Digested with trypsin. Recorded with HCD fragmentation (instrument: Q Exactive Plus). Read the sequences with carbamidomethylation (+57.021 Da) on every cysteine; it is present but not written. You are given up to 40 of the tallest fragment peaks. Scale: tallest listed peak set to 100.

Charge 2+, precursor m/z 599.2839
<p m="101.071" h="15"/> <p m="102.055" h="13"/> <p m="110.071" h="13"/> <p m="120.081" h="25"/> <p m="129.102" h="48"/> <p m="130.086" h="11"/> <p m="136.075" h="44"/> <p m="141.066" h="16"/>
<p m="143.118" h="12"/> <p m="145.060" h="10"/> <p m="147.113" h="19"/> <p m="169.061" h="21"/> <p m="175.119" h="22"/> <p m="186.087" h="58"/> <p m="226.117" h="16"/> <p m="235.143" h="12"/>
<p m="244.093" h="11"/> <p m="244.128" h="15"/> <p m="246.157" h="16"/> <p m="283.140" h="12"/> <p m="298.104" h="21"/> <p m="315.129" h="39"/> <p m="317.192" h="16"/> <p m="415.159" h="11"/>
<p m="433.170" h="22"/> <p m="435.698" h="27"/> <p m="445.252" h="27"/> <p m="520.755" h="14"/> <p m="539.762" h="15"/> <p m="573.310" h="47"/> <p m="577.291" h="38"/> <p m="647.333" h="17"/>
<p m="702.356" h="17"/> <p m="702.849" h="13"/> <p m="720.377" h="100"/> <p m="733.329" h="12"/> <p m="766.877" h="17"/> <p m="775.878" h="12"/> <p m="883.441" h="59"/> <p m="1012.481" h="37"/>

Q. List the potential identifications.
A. ANEYFQQAAR
Posterior probability: 0.99

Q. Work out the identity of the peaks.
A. 101.071 (imm Q), 102.055 (imm E), 120.081 (imm F), 136.075 (imm Y), 169.061 (b2-NH3), 175.119 (y1), 186.087 (b2), 244.093 (int. NE), 246.157 (y2), 298.104 (b3-NH3), 315.129 (b3), 317.192 (y3), 445.252 (y4), 573.310 (y5), 720.377 (y6), 883.441 (y7), 1012.481 (y8)

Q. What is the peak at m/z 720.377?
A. For m/z 720.377, the assignment is y6: the last 6 residues (FQQAAR), charge 1+.

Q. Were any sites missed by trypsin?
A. Missed cleavages: none.

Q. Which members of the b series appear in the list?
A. b2 and b3.